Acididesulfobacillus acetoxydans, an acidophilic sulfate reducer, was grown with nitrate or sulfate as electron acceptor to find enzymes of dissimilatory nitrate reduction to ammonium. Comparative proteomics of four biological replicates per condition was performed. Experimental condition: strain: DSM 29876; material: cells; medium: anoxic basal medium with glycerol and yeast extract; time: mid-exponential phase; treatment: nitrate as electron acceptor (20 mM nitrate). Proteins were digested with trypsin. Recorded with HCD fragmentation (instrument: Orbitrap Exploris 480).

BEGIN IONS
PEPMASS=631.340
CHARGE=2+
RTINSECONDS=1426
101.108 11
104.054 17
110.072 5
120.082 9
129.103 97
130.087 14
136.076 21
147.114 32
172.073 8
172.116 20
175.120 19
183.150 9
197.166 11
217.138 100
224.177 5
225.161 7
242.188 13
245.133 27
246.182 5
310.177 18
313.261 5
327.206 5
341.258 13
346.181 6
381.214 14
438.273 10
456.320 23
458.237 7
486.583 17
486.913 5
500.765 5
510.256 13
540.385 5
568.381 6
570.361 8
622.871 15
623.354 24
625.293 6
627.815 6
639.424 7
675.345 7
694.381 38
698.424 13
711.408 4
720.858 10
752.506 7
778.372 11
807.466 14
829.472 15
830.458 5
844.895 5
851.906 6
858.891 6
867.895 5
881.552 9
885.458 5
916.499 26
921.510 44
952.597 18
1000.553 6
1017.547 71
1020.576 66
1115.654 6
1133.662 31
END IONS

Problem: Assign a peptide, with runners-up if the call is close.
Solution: MITSMQNPLVK
Estimated confidence: confident

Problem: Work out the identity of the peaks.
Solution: 101.108: imm. K | 104.054: imm. M | 129.103: y1-H2O | 130.087: y1-NH3 | 147.114: y1 | 217.138: a2 | 245.133: b2 | 246.182: y2 | 346.181: b3 | 456.320: y4 | 500.765: y9-NH3²⁺ | 570.361: y5 | 698.424: y6 | 829.472: y7 | 916.499: y8 | 1017.547: y9
Probable second peptide in the scan: KLVNIAIEAYK, 2+, precursor 631.38. Ions: 242.188: b2 | 310.177: y2 | 341.258: b3 | 381.214: y3 | 510.256: y4 | 568.381: b5 | 639.424: b6 | 694.381: y6 | 752.506: b7 | 807.466: y7 | 881.552: b8 | 921.510: y8 | 1020.576: y9 | 1115.654: b10 | 1133.662: y10